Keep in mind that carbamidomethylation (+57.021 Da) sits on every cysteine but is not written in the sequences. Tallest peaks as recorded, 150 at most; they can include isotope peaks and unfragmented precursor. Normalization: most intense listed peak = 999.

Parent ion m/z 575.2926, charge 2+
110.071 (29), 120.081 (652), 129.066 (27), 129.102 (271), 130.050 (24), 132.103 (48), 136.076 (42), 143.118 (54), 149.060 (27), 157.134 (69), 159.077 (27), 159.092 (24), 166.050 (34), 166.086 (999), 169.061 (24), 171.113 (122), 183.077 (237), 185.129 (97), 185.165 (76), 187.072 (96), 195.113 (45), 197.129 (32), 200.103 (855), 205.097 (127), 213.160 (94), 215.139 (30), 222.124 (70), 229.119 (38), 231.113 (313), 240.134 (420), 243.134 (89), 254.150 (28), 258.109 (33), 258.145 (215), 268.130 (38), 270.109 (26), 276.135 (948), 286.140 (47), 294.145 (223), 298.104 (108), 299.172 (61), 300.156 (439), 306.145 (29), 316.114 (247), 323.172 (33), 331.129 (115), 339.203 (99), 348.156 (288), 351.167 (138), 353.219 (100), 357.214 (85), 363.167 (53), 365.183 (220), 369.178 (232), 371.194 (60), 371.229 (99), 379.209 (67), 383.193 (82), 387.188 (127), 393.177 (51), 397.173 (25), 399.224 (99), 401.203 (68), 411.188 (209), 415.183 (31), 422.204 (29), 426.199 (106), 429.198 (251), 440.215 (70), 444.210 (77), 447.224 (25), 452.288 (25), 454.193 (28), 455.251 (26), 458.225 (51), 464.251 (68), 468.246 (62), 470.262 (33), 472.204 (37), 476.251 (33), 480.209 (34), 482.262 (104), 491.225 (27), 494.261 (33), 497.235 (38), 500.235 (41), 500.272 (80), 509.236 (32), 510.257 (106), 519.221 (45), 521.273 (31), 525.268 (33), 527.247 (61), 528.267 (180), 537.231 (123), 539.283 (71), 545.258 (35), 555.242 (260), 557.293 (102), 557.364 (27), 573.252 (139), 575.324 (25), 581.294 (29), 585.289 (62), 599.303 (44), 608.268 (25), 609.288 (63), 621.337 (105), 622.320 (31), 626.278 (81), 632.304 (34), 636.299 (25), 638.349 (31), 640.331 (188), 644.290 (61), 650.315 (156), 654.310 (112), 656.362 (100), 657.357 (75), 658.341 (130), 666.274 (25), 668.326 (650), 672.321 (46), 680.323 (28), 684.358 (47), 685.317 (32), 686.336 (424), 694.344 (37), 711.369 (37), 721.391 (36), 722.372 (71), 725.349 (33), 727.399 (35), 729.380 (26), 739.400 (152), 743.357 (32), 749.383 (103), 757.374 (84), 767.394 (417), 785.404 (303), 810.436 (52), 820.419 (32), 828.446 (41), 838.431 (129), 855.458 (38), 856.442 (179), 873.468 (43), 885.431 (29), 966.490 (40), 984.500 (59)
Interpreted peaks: 120.081: imm. F, 143.118: VA-CO internal, 159.077: EG-CO internal, 166.086: y1, 169.061: EG-H2O internal, 171.113: VA internal, 185.165: LV-CO internal, 187.072: EG internal, 200.103: AQ internal, 213.160: LV internal, 215.139: EL-CO internal, 240.134: b2-H2O, 243.134: EL internal, 258.145: b2, 276.135: y2-H2O, 294.145: y2, 298.104: EGE-H2O internal, 299.172: VAQ internal, 300.156: GEL internal, 316.114: EGE internal, 348.156: y3-NH3, 365.183: y3, 369.178: b3-H2O, 387.188: b3, 399.224: GELV internal, 426.199: b4-H2O, 429.198: EGEL internal, 444.210: b4, 447.224: y4-NH3, 464.251: y4, 545.258: a5, 555.242: b5-H2O, 573.252: b5, 658.341: a6, 668.326: b6-H2O, 686.336: b6, 767.394: b7-H2O, 785.404: b7, 828.446: a8, 838.431: b8-H2O, 856.442: b8, 966.490: b9-H2O, 984.500: b9
Possible peptides:
1. EKEGELVAQF: very strong, 99%
Molecular formula: C51H80N12O18; Precursor mass error: -0.6 ppm; Bond coverage: 8 of 9; Source protein: Peptidase M24 domain-containing protein (CELE_W08E12.7, Q9N5B3); Measured neutral mass: 1148.571 Da; Order not shown by the fragments: E1-K2

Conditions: Organism(s): Caenorhabditis elegans. Recorded for this sample: strain: syp-4::ha(ie29); gfp::cosa-1(meIs8); genotype: HA-tagged SYP-4, GFP-tagged COSA-1; material: meiotic nuclei from germline; time: young adult (48 hours after L1); medium: peptone-enriched nematode growth medium with E. coli OP50; treatment: bait: anti-HA antibody (SYP-4::HA); extract: anti-HA immunoprecipitation, in-gel digestion. The proteins underwent chymotrypsin digestion.